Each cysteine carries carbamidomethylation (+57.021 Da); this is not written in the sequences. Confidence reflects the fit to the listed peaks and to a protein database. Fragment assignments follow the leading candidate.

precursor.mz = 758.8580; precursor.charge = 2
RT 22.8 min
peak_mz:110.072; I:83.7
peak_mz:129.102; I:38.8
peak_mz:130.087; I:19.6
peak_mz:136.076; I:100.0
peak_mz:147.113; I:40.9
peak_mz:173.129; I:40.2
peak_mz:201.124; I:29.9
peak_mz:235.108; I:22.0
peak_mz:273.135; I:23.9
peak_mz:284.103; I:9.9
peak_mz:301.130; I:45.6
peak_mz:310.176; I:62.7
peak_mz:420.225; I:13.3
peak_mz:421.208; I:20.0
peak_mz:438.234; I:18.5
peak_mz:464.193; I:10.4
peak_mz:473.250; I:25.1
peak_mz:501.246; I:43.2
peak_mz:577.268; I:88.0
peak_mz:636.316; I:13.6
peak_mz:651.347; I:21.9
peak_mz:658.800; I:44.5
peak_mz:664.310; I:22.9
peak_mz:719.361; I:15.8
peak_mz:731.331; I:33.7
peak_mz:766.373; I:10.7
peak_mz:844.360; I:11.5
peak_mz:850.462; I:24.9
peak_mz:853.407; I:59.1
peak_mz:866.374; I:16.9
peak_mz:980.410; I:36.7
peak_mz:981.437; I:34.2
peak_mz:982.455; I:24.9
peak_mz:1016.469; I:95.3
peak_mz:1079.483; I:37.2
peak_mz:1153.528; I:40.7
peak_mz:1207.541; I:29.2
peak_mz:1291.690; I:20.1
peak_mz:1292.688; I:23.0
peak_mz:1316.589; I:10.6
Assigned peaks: y1 +K 147.113; y2 +Y 310.176; y3 +Q 438.234; y5 +NV 651.347; y6 +D 766.373; y7 +S 853.407; y8 +Y 1016.469; y9 +H 1153.528; y9++ 577.268; y10 +Y 1316.589; y10++ 658.800; b2 +SL 201.124; b4 +YH 501.246; b5 +Y 664.310; b7 +SD 866.374; b8 +N 980.410; b9 +V 1079.483; b10 +Q 1207.541; y1-H2O 129.102; y1-NH3 130.087; y3-H2O 420.225; y3-NH3 421.208; a2 173.129; a4 473.250; a5 636.316; internal YH-CO 273.135; internal YH 301.130; internal YHY 464.193; imm H 110.072; imm Y 136.076
Peptide candidates:
#1 SLYHYSDNVQYK (very high)
Modified residues: none | Calculated mass: 1515.6994 Da | Share of listed intensity explained: 84% | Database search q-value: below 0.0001 | Source protein: Glycosyl transferase family 1 domain-containing protein (GPY51_07105, A0A6L9JLJ5) | Precursor neutral mass: 1515.701 Da | Residues the ladder does not order: S1-L2

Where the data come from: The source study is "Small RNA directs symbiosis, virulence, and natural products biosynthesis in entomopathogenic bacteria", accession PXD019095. In terms of species, the sample is from Photorhabdus laumondii. Proteins were digested with trypsin. Recorded on Q Exactive.